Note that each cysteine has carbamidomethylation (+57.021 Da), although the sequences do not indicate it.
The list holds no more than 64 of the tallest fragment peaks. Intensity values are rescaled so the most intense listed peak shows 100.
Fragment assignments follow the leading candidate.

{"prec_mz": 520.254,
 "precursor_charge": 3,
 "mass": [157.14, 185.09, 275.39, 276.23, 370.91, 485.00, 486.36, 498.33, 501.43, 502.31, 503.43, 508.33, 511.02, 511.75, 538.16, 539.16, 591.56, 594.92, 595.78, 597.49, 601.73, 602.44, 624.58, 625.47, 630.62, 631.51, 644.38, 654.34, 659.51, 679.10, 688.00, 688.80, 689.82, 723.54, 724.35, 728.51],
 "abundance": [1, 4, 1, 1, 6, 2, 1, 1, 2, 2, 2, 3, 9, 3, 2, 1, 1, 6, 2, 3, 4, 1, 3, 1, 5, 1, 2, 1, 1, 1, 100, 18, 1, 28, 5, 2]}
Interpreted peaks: y(9)++ = 594.92 | y(11)++ +GE = 688.00 | y(12)++ +A = 723.54 | b(2) +LA = 185.09
Proposed sequence: LAGELHQEQENYK (prob. 0.99)
Mods: none; Elemental formula: C67H103N19O24; Neutral mass: 1557.740 Da

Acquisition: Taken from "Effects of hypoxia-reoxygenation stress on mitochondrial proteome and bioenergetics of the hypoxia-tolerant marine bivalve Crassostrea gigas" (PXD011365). The sample derives from Magallana gigas. Conditions of this sample: material: gill mitochondria; extract: phosphoprotein-enriched mitochondrial proteins. Proteins were subjected to digestion with trypsin. Fragments were measured at unit resolution, so match them within 0.5 m/z.